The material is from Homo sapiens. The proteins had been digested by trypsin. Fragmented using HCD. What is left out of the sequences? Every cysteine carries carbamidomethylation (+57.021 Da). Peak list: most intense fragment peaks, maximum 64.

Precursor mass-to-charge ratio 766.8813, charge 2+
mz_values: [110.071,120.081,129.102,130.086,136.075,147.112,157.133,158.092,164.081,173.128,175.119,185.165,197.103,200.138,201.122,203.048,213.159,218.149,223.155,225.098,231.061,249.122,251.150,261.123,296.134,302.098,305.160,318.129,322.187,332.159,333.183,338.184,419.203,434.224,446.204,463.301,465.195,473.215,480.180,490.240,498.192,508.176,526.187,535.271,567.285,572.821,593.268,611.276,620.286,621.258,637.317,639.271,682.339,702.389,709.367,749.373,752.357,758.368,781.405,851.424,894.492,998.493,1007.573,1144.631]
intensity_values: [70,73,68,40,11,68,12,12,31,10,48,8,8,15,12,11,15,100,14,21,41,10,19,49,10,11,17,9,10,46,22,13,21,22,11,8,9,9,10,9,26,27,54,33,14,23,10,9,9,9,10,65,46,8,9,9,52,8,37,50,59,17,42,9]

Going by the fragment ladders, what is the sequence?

The 2+ precursor at m/z 766.8813 corresponds to a neutral mass of 1531.748 Da.

Starting from water plus a proton (19.018), the y series reads from the C-terminus:
y1 147.112: +128.094 = K
y2 218.149: +71.037 = A
y4 434.224: +216.075 = maybe D + T, or E + S; order not shown
y5 535.271: +101.047 = T
y6 682.339: +147.068 = F
y7 781.405: +99.066 = V
y8 894.492: +113.087 = L/I
y9 1007.573: +113.081 = L/I
y10 1144.631: +137.058 = H
From the final y ion to the full peptide (MH+): 388.12 = an unresolved gap

b ladder, starting at 1.007 for a proton, read from the N-terminus:
b2 231.061: +230.054 = perhaps D + D
b3 302.098: +71.037 = A
b5 526.187: +224.089 = maybe H + S; order not shown
b6 639.271: +113.084 = L/I
b7 752.357: +113.086 = L/I
b8 851.424: +99.067 = V
b9 998.493: +147.069 = F

The complement of y 1144.631 lies 87.03 from b 302.098: S

Together the steps give (230.054 Da)ASHLLVFT(216.075 Da)AK, with each open stretch written as its mass. Read L as L or I.

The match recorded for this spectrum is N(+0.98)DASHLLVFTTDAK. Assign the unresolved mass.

230.054: N(+0.98)D, 230.054 by calculation
216.075: TD, 216.075 by calculation
The whole peptide comes to 1531.752 Da, against 1531.748 measured.

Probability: 99%
Interpreted peaks: 147.112 [y1], 218.149 [y2], 434.224 [y4], 535.271 [y5], 682.339 [y6], 781.405 [y7], 894.492 [y8], 1007.573 [y9], 1144.631 [y10], 572.821 [y10++], 709.367 [y13++], 231.061 [b2], 302.098 [b3], 526.187 [b5], 639.271 [b6], 752.357 [b7], 851.424 [b8], 998.493 [b9], 129.102 [y1-H2O], 130.086 [y1-NH3], 200.138 [y2-H2O], 201.122 [y2-NH3], 508.176 [b5-H2O], 621.258 [b6-H2O], 498.192 [a5], 611.276 [a6], 758.368 [precursor-NH3++], 185.165 [internal LV-CO], 197.103 [internal SH-CO], 213.159 [internal LV], 223.155 [internal HL-CO], 225.098 [internal SH], 249.122 [internal FT], 251.150 [internal HL], 296.134 [internal ASH], 318.129 [internal TTD], 338.184 [internal SHL], 463.301 [internal HLLV], 465.195 [internal FTTD], 110.071 [imm. H], 120.081 [imm. F]